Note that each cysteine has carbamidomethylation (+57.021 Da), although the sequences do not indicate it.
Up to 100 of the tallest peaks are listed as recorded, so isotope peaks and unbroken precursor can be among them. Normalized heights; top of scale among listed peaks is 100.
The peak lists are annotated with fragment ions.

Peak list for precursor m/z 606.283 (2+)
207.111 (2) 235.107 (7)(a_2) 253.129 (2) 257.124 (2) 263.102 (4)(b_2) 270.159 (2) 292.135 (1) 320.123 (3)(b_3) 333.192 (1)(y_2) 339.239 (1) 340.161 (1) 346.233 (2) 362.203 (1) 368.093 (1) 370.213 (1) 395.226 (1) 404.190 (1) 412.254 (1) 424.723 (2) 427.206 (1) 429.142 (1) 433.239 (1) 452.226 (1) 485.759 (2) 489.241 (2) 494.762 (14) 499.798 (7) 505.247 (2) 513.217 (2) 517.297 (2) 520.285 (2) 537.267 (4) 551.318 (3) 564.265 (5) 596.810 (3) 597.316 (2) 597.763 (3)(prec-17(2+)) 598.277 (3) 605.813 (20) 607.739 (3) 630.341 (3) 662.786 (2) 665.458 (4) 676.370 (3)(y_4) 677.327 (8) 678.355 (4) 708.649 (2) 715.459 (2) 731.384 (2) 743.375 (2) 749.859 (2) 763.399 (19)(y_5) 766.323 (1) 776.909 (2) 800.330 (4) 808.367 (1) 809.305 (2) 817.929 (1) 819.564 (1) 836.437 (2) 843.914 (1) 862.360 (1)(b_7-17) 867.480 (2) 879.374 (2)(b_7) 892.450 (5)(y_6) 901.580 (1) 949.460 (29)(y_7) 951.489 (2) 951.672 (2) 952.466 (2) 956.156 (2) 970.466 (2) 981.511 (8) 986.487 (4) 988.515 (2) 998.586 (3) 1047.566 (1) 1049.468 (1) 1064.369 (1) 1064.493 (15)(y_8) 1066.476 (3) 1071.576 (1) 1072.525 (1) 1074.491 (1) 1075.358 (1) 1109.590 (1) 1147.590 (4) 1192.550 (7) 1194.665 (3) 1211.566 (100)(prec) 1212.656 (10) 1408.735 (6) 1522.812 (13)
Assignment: FDGESK(hib)EWK
How sure: probable
Modifications: hydroxyisobutyrylation on K6 | Elemental formula: C55H78N12O19 | Calculated monoisotopic mass: 1210.5506 Da | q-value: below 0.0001 | Species: Mus musculus | Order not fixed by the main ion series: K6-E7, W8-K9

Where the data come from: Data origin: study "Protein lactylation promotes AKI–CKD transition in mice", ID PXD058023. The sample was prepared from Mus musculus. Sample conditions: material: kidney. Digestion: trypsin. For these measurements the instrument was timsTOF Pro. Processing: isotope clusters collapsed and converted to charge 1; other peaks left as measured.